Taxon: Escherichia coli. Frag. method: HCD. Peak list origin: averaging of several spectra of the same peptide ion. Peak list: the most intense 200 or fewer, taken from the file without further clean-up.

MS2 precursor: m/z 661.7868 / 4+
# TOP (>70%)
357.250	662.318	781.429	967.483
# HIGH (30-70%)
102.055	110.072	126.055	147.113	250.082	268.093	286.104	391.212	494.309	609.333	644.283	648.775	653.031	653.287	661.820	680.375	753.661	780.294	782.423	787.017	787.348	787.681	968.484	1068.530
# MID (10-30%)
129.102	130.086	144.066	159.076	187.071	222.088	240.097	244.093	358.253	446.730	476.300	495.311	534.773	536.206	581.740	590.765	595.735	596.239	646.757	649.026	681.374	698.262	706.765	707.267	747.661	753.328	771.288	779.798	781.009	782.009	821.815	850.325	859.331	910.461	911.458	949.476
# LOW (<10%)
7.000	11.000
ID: (+42.01)-ENTGGNQHHNSDNETGETADHPIK
Confidence: fairly high, 90%
Modified residues: acetylation on the N-terminus | Formula: C105H158N36O45 | Monoisotopic mass: 2643.1182 Da | Matched intensity: 64% | Cleavages seen: 11 of 23
Annotated peaks: {"102.055": "imm E", "110.072": "imm H", "129.102": "y_1-H2O", "130.086": "y_1-NH3", "144.066": "a_1", "147.113": "y_1", "159.076": "internal-TG", "187.071": "internal-GE", "244.093": "internal-NE", "268.093": "b_2-H2O", "286.104": "b_2", "357.250": "y_3", "358.253": "y_3 isotope", "391.212": "y_7^2+", "446.730": "y_8-H2O^2+", "476.300": "y_4-H2O", "494.309": "y_4", "495.311": "y_4 isotope", "534.773": "y_10^2+", "609.333": "y_5", "680.375": "y_6", "681.374": "y_6 isotope", "753.328": "y_21^3+", "753.661": "y_21^3+ isotope", "779.798": "b_14-H2O^2+", "780.294": "b_14-NH3^2+", "781.429": "y_7", "782.423": "y_7 isotope", "787.017": "y_22^3+", "787.348": "y_22^3+ isotope", "787.681": "y_22^3+ 2nd isotope", "859.331": "b_16-NH3^2+", "910.461": "y_8", "911.458": "y_8 isotope", "949.476": "y_9-H2O", "967.483": "y_9", "968.484": "y_9 isotope", "1068.530": "y_10"}